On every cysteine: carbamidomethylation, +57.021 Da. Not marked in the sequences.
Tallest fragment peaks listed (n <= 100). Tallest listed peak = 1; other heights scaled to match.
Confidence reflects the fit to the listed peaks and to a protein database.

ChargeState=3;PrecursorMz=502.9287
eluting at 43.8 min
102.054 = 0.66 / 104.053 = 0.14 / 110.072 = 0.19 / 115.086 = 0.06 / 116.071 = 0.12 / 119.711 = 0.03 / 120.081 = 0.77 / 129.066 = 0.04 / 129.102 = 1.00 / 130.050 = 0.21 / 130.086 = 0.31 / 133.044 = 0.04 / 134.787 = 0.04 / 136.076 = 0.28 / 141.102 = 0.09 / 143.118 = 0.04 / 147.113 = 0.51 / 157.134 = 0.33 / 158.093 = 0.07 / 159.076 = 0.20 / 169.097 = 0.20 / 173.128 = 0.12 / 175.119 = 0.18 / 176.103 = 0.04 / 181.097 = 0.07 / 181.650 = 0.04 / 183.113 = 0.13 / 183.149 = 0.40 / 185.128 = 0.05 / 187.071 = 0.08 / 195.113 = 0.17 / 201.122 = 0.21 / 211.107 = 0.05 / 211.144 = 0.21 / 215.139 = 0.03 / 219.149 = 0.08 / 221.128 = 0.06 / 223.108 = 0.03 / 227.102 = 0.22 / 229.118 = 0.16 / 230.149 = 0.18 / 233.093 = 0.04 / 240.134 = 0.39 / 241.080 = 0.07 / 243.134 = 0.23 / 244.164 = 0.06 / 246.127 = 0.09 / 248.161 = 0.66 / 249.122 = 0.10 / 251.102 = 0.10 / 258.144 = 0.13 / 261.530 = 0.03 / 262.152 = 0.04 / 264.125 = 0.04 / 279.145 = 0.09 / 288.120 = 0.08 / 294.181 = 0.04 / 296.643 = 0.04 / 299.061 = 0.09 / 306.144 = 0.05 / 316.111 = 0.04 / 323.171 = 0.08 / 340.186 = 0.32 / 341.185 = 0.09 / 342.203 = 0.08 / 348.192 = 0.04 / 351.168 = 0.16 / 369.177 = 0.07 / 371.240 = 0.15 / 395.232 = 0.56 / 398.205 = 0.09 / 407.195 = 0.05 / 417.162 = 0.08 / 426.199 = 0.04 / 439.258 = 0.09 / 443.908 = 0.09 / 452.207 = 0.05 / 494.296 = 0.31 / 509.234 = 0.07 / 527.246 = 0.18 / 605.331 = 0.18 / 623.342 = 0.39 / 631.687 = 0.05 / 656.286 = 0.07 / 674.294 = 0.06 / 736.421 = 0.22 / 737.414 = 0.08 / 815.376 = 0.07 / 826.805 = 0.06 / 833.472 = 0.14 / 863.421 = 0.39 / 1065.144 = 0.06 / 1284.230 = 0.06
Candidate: EKTGEEPLEVFTK
How sure: near certain
Formula: C67H107N15O24
Error: +1.9 ppm
Share of listed intensity explained: 66%
Backbone bonds with an ion: 8 of 12
Protein: Small ribosomal subunit protein uS7 (rpsG, A0A0B7GTV5)
Matched peaks: {"147.113": "y1", "248.161": "y2", "395.232": "y3", "494.296": "y4", "623.342": "y5", "736.421": "y6", "833.472": "y7", "258.144": "b2", "674.294": "b6", "129.102": "y1-H2O", "130.086": "y1-NH3", "116.071": "y2-NH3 2+", "605.331": "y5-H2O", "240.134": "b2-H2O", "341.185": "b3-H2O", "398.205": "b4-H2O", "527.246": "b5-H2O", "264.125": "b5-H2O 2+", "656.286": "b6-H2O", "102.054": "a1", "230.149": "a2", "159.076": "int TG", "183.149": "int PL-CO", "187.071": "int GE", "201.122": "int EV-CO", "211.107": "int EV-H2O", "211.144": "int PL", "215.139": "int LE-CO", "221.128": "int FT-CO", "227.102": "int EP", "229.118": "int EV", "243.134": "int LE", "249.122": "int FT", "288.120": "int TGE", "316.111": "int GEE", "340.186": "int EPL", "342.203": "int LEV", "348.192": "int VFT", "417.162": "int TGEE", "120.081": "immonium F"}

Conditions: Sample details: material: cell pellet. The protease used was trypsin. These spectra were measured on Q Exactive.